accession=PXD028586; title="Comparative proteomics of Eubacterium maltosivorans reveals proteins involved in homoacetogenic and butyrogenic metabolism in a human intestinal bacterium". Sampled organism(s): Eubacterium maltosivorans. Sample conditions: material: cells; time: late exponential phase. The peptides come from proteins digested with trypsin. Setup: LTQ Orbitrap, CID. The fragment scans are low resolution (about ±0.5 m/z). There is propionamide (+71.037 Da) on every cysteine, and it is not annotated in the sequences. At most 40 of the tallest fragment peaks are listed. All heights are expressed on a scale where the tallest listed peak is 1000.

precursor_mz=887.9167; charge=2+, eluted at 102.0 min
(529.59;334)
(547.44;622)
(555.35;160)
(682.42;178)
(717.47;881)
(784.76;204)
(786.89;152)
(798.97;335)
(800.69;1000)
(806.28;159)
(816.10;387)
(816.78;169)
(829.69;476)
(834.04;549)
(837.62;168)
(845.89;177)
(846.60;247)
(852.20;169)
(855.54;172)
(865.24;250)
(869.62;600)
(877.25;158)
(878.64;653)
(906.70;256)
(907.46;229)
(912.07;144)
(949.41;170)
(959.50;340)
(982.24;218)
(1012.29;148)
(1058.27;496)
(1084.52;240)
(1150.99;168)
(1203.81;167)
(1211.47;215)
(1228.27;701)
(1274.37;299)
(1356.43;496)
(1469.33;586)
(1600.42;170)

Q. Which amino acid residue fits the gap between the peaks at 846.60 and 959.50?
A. The gap amounts to 112.90; the matching residue is leucine or isoleucine (L/I) at residue mass 113.08.

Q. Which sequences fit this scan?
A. NADEAAEDLEGLQIMR - 99%

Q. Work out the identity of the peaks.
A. 547.44 [y4], 717.47 [y6], 846.60 [y7], 959.50 [y8], 1274.37 [y11], 816.10 [b8], 1058.27 [b10], 1228.27 [b12], 1356.43 [b13], 1469.33 [b14], 1600.42 [b15], 912.07 [b9-17], 1211.47 [b12-17], 878.64 [precursor-18^2]

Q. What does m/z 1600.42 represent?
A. The ion at m/z 1600.42 is b15, corresponding to the first 15 residues (NADEAAEDLEGLQIM), charge 1+.